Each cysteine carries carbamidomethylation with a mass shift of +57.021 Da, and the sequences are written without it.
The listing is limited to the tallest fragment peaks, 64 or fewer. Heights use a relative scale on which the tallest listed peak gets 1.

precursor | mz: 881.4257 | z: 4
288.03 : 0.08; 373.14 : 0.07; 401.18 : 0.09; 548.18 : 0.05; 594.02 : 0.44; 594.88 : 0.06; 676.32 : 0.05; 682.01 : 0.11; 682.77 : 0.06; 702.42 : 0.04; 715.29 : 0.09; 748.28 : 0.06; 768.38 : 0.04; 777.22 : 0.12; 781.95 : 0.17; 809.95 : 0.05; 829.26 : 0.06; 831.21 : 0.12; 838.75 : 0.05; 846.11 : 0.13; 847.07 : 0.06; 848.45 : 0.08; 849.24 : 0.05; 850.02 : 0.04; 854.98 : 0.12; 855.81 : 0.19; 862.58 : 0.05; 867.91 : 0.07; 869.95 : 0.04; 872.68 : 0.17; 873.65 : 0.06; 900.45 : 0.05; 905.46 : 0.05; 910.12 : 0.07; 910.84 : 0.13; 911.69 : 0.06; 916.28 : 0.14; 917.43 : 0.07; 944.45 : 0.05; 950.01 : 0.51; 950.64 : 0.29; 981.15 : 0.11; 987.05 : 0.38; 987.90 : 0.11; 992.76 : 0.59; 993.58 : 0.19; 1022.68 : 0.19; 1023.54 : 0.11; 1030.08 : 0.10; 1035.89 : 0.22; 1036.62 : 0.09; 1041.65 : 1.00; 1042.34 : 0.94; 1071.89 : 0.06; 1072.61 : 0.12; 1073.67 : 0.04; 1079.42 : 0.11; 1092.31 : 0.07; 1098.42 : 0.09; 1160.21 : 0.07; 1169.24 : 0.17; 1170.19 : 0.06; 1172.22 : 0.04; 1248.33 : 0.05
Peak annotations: y6 = 768.38, y10++ = 594.02, y15++ = 848.45, y19+++ = 715.29, y21++ +TV = 1172.22, y21+++ = 781.95, y24+++ +QQF = 916.28, y25+++ +T = 950.01, y26+++ +Q = 992.76, y27+++ +F = 1041.65, y28+++ +I = 1079.42, b3 +N[Deamidated]GD = 288.03, b4 +I = 401.18, b5 +F = 548.18, b6 +Q = 676.32, b7 +T = 777.22, b21++ = 1169.24, a4 = 373.14, y18+++ or b12-H2O++ = 682.01, y18++ or b27+++ = 1022.68
Top candidate: N[Deamidated]GDIFQTQQFTVVGQYGTHVDAPIHFYPEGR (very likely)
Formula: C160H228N42O49
Mass error: +2.7 ppm
Explained intensity: 45%
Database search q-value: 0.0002
Measured neutral mass: 3521.674 Da
Order taken from the database: N1-D3, Q8-F10, T11-V12, V13-Y16, G17-D21, A22-H25, F26-R31

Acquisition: Material from Eubacterium limosum was analysed. Recorded for this sample: strain: ATCC 8486; genome: CP019962.1; material: cells; treatment: gamma-butyrobetaine as growth substrate; dose: 50 mM; medium: defined anaerobic low salt medium. Digestion enzyme: trypsin. These spectra were measured on Orbitrap Fusion. MS2 resolution: low (0.5 m/z tolerance).